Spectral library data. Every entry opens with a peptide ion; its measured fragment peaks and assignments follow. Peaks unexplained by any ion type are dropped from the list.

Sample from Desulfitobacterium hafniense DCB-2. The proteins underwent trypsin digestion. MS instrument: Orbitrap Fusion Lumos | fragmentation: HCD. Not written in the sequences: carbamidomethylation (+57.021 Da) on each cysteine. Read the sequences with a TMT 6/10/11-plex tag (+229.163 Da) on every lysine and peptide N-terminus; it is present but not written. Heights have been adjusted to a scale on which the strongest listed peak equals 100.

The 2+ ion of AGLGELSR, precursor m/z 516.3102
BEGIN PEAKS
• [657.383,100] b(5)
• [230.173,61] tag ion
• [175.121,49] y(1)
• [528.340,32] b(4)
• [629.388,30] a(5)
• [731.412,24] y(7)
• [375.239,24] y(3)
• [770.468,22] b(6)
• [471.318,21] b(3)
• [245.127,20] y(2)-NH3
• [358.233,20] b(2)
• [158.094,18] y(1)-NH3
• [507.306,15] prec-H2O^2
• [301.211,14] b(1)
• [273.215,14] a(1)
• [443.323,11] a(3)
• [561.305,9] y(5)
• [742.473,9] a(6)
• [262.154,7] y(2)
• [358.213,7] y(3)-NH3
• [187.073,7] GE internal
• [300.159,6] LGE internal
END PEAKS
Estimated confidence: 99%

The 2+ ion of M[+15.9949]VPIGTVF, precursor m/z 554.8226
BEGIN PEAKS
• [476.279,100] b(2)
• [412.280,32] b(2)-CH4SO
• [377.209,31] b(1)
• [120.082,26] immonium F
• [826.477,23] b(6)-H2O
• [743.439,23] b(5)
• [686.417,17] b(4)
• [679.440,16] b(5)-CH4SO
• [166.088,15] y(1)
• [622.418,14] b(4)-CH4SO
• [448.284,14] a(2)
• [844.487,12] b(6)
• [780.488,12] b(6)-CH4SO
• [230.172,9] tag ion
• [658.422,7] a(4)
• [816.492,6] a(6)
• [265.157,6] y(2)
• [573.332,4] b(3)
END PEAKS
Estimated confidence: 99%

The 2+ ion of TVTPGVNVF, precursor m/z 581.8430
BEGIN PEAKS
• [685.414,100] b(5)
• [531.339,91] b(3)
• [784.483,41] b(6)
• [898.527,40] b(7)
• [430.291,34] b(2)
• [756.488,26] a(6)
• [186.125,23] VN-CO internal
• [513.329,20] b(3)-H2O
• [368.196,18] PGVN internal
• [331.220,13] b(1)
• [155.083,12] PG internal
• [230.172,12] tag ion
• [214.120,10] VN internal
• [120.082,10] immonium F
• [503.343,10] a(3)
• [254.152,8] PGV internal
• [402.297,8] a(2)
• [166.088,8] y(1)
END PEAKS
Estimated confidence: 99%

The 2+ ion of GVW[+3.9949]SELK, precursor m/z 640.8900
BEGIN PEAKS
• [230.172,100] tag ion
• [792.416,64] b(5)
• [376.279,46] y(1)
• [287.194,44] b(1)
• [705.441,37] y(4)
• [576.340,37] b(3)
• [358.268,36] a(2)
• [489.364,36] y(2)
• [878.490,27] y(5)-NH3
• [895.516,26] y(5)
• [386.264,26] b(2)
• [905.501,24] b(6)
• [764.420,23] a(5)
• [663.372,21] b(4)
• [618.408,17] y(3)
• [259.199,12] a(1)
• [877.506,12] y(5)-H2O
• [631.885,9] prec-H2O^2
• [635.378,8] a(4)
• [994.585,8] y(6)
• [774.406,7] b(5)-H2O
• [645.363,4] b(4)-H2O
END PEAKS
Estimated confidence: 90%